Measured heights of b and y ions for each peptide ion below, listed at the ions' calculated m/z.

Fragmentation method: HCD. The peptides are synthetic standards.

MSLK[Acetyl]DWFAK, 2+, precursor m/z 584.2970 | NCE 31
[147.113,200] <y1>;[218.150,270] <y2>
[219.080,330] <b2>;[332.164,30] <b3>
[365.218,220] <y3>;[418.719,120] <y6++>
[475.261,380] <y7++>;[502.269,40] <b4>
[518.777,120] <y8++>;[551.298,350] <y4>
[617.296,50] <b5>;[666.325,650] <y5>
[836.430,1000] <y6>;[949.514,680] <y7>
[1021.481,10] <b8>;[1036.546,910] <y8>

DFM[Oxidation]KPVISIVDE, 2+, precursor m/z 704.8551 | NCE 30
[148.060,330] <y1>;[263.087,1000] <y2>
[362.156,260] <y3>;[410.138,200] <b3>
[424.223,40] <b7++>;[467.739,180] <b8++>
[475.240,30] <y4>;[524.281,40] <b9++>
[538.233,60] <b4>;[562.272,30] <y5>
[573.815,20] <b10++>;[635.286,10] <b5>
[734.354,150] <b6>;[847.438,280] <b7>
[871.477,30] <y8>;[934.470,450] <b8>
[999.572,70] <y9>;[1047.554,340] <b9>
[1146.608,110] <y10>;[1261.650,30] <b11>

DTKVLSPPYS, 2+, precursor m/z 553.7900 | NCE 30
[106.050,160] <y1>;[217.082,60] <b2>
[269.113,590] <y2>;[322.684,20] <b6++>
[345.177,50] <b3>;[366.166,260] <y3>
[371.211,570] <b7++>;[419.737,140] <b8++>
[444.245,150] <b4>;[463.219,1000] <y4>
[501.269,10] <b9++>;[550.251,160] <y5>
[557.329,180] <b5>;[644.361,590] <b6>
[741.414,230] <b7>;[762.403,10] <y7>
[890.498,50] <y8>;[1001.530,60] <b9>

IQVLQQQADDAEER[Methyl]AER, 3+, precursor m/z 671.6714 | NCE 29
[175.119,40] <y1>;[242.150,550] <b2>
[337.683,20] <y5++>;[341.218,240] <b3>
[375.199,10] <y3>;[437.723,50] <y7++>
[454.302,30] <b4>;[495.236,60] <y8++>
[545.315,20] <y4>;[552.749,30] <y9++>
[588.268,80] <y10++>;[652.297,120] <y11++>
[674.358,20] <y5>;[716.327,220] <y12++>
[780.356,340] <y13++>;[836.898,710] <y14++>
[874.438,40] <y7>;[886.432,1000] <y15++>
[950.461,70] <y16++>;[989.465,30] <y8>

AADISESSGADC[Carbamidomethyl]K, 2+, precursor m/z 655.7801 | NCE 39
[143.081,480] <b2>;[147.113,150] <y1>
[258.108,990] <b3>;[307.143,1000] <y2>
[422.170,330] <y3>;[458.225,10] <b5>
[493.208,110] <y4>;[550.229,240] <y5>
[637.261,220] <y6>;[724.293,350] <y7>
[853.336,150] <y8>;[940.368,320] <y9>
[1053.452,30] <y10>;[1168.479,30] <y11>

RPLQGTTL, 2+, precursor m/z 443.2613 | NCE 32
[132.102,1000] <y1>;[233.150,580] <y2>
[248.156,80] <b4++>;[254.161,320] <b2>
[367.245,350] <b3>;[377.714,90] <b7++>
[495.304,570] <b4>;[552.325,460] <b5>
[653.373,780] <b6>;[754.421,600] <b7>

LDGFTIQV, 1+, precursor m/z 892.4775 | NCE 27
[229.118,276] <b2>;[246.145,672] <y2>
[286.140,155] <b3>;[359.229,362] <y3>
[433.208,207] <b4>;[460.277,172] <y4>
[534.256,1000] <b5>;[607.345,52] <y5>
[647.340,845] <b6>;[664.366,172] <y6>
[775.398,535] <b7>

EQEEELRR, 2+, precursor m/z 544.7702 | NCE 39
[175.119,1000] <y1>;[258.108,180] <b2>
[287.177,70] <y4++>;[351.698,170] <y5++>
[416.220,50] <y6++>;[480.249,310] <y7++>
[702.389,50] <y5>;[914.421,170] <b7>

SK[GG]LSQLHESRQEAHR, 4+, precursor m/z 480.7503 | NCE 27
[175.119,70] <y1>;[330.177,60] <b2>
[383.855,80] <y9+++>;[421.550,30] <y10+++>
[442.228,90] <y7++>;[443.261,30] <b3>
[454.751,20] <b7++>;[464.236,30] <y11+++>
[493.247,300] <y12+++>;[506.750,160] <y8++>
[519.272,20] <b8++>;[530.941,1000] <y13+++>
[575.279,310] <y9++>;[582.627,20] <b14+++>
[611.654,50] <y14+++>;[631.821,110] <y10++>
[640.316,10] <y5>;[658.352,40] <b5>
[695.850,70] <y11++>;[739.366,130] <y12++>
[795.908,80] <y13++>;[796.417,60] <y6>
[804.908,20] <b13++>